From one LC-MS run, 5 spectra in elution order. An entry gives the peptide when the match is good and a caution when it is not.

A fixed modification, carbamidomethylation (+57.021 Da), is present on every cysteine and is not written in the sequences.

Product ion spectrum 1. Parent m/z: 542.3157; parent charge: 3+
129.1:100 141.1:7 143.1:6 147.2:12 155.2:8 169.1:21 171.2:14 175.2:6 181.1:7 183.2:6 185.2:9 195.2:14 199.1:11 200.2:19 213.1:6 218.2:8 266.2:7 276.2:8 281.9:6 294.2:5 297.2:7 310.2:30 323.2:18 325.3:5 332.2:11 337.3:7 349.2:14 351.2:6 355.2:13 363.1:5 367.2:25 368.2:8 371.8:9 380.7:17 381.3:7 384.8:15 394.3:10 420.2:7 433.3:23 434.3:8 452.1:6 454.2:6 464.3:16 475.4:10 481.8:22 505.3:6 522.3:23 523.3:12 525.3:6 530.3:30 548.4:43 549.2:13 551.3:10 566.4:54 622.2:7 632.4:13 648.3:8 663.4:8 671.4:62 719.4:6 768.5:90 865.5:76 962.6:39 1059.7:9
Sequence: AKPAPTPPPPPVSAVAK
P(correct): 0.99
PTMs: none
Elemental formula: C76H125N19O20
Protein: Sugar phosphate transporter domain-containing protein (AB1Y20_014108, A0AB34IGZ6)
Taxon: Prymnesium parvum
Annotated peaks:
129.1  y1-18
768.5  y8
865.5  y9
671.4  y7
566.4  b6
548.4  b6-18
962.6  y10
530.3  y11(2+)
433.3  y9(2+)
481.8  y10(2+)
200.2  b2
380.7  b8(2+)
384.8  y8(2+)
549.2  b6-18 iso1
147.2  y1
332.2  b7(2+)
475.4  y5
1059.7  y11
371.8  b8-18(2+)
218.2  y2
663.4  b7
420.2  b9-18(2+)
297.2  b3
351.2  b4-17
183.2  b2-17

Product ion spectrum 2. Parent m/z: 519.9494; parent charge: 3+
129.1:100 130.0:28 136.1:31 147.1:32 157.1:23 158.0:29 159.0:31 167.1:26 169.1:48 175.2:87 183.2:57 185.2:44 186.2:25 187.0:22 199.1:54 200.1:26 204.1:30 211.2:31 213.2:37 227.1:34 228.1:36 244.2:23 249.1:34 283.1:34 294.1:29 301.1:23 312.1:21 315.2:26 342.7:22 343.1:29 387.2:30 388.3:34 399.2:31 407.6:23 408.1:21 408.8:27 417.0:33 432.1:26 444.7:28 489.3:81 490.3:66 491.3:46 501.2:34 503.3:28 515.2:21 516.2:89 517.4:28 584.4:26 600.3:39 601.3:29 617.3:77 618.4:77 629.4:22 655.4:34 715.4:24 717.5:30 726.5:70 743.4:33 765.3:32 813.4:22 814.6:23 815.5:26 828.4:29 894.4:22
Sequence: AWEKARAAAAAAAAAR selected as M+2
P(correct): 0.45
Competing matches: SRAVTGGDVVDVARR (0.15)
Annotated peaks (best match):
175.2  y1
228.1  y2-18
388.3  y4
743.4  y9 or y15(2+)
159.0  Imm-W
387.2  b3
343.1  b10(3+)
584.4  y7-17
814.6  y10
407.6  b7(2+) or y10(2+)
157.1  y1-18
813.4  b7
515.2  b4

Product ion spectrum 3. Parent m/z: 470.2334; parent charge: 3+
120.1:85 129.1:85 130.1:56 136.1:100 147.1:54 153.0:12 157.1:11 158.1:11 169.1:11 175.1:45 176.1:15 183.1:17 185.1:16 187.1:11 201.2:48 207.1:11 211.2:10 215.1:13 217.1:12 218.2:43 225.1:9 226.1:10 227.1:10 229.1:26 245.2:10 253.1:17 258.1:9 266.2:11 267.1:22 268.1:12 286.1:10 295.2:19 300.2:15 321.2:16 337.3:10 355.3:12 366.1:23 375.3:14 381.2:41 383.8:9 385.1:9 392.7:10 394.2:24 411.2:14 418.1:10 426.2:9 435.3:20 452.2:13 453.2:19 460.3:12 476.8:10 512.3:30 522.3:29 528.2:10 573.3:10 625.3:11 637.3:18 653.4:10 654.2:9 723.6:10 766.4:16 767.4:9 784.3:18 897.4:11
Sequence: unassigned

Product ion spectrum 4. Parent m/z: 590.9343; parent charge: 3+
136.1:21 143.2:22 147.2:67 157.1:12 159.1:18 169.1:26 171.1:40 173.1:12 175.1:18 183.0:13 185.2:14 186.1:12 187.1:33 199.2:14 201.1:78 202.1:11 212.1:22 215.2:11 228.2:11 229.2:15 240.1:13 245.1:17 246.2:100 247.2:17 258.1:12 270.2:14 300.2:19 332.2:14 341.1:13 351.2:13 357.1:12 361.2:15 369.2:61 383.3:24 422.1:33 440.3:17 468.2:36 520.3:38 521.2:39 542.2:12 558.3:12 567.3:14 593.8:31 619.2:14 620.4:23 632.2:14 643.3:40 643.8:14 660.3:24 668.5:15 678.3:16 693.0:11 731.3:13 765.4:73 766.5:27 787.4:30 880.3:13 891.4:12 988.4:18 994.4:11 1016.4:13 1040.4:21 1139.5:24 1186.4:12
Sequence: no reliable match

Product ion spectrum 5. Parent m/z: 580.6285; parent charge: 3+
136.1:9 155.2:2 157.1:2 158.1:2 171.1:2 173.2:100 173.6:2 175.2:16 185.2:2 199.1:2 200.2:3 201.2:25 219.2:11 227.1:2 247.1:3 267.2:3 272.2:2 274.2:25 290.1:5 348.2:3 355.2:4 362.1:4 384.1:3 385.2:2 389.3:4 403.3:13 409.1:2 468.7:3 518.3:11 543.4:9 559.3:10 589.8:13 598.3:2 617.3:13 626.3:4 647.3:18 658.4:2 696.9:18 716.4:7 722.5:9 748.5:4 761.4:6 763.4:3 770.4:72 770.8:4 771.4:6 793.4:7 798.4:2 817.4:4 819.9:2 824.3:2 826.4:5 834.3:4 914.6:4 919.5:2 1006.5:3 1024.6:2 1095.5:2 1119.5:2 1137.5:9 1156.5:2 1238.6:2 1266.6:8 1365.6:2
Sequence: TVFVDLEPTVVDEVR, carrying a sodium ion in place of a proton (+21.982 Da) at an undetermined site
P(correct): 0.90
Annotated peaks:
173.2  a2
770.4  y13(2+)
274.2  y2
201.2  b2
647.3  y11(2+)
696.9  y12(2+)
175.2  y1
403.3  y3
617.3  y5
518.3  y4
716.4  y6
761.4  y13-18(2+)
826.4  b7
817.4  y7
914.6  y8
348.2  b3
1006.5  b9-18
819.9  y14(2+)
1024.6  b9
1156.5  y10
157.1  y1-18

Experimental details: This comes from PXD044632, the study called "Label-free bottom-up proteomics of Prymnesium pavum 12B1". Origin (species): Prymnesium parvum. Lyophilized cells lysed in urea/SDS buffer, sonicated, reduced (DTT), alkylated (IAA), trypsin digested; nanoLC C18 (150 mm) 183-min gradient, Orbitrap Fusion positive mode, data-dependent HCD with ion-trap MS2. Proteins were cut into peptides with trypsin. Instrument used: Orbitrap Fusion. Fragmentation used: HCD. Low-resolution MS/MS; allow 0.5 m/z on fragment masses.